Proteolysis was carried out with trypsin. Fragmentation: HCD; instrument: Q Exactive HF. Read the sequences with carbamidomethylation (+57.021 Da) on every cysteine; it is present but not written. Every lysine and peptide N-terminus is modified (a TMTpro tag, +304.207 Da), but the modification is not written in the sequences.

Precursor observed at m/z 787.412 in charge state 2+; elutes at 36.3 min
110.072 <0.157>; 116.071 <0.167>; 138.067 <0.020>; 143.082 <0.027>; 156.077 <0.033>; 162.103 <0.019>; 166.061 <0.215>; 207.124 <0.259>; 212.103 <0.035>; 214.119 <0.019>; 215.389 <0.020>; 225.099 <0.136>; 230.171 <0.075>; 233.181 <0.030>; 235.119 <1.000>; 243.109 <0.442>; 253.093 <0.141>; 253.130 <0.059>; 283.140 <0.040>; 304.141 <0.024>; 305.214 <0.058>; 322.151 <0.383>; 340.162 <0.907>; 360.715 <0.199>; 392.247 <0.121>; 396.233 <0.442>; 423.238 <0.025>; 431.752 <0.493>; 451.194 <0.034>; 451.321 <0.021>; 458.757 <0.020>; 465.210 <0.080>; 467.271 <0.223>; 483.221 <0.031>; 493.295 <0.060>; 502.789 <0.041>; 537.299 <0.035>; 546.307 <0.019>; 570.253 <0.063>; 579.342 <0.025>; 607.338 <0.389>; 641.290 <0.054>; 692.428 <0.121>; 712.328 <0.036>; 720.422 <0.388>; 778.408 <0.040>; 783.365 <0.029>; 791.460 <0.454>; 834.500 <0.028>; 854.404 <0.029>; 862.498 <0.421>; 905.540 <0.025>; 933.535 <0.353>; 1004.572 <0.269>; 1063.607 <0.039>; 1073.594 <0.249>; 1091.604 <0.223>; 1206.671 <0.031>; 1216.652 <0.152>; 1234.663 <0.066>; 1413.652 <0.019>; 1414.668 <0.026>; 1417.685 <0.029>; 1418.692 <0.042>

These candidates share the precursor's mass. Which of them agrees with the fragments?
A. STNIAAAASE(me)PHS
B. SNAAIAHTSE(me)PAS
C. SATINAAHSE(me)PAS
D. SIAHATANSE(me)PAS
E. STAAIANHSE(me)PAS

A.

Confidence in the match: 90%
Fragment assignments:
243.109,y2
340.162,y3
483.221,y4
570.253,y5
641.290,y6
712.328,y7
783.365,y8
854.404,y9
392.247,b1
493.295,b2
607.338,b3
720.422,b4
791.460,b5
862.498,b6
933.535,b7
1004.572,b8
1091.604,b9
1234.663,b10
225.099,y2-H2O
322.151,y3-H2O
465.210,y4-H2O
1073.594,b9-H2O
1216.652,b10-H2O
579.342,a3
692.428,a4
834.500,a6
905.540,a7
1063.607,a9
1206.671,a10
778.408,precursor-H2O^2
143.082,int(AA)
207.124,int(PH-CO)
214.119,int(AAA)
235.119,int(PH)
110.072,imm(H)
305.214,intact tag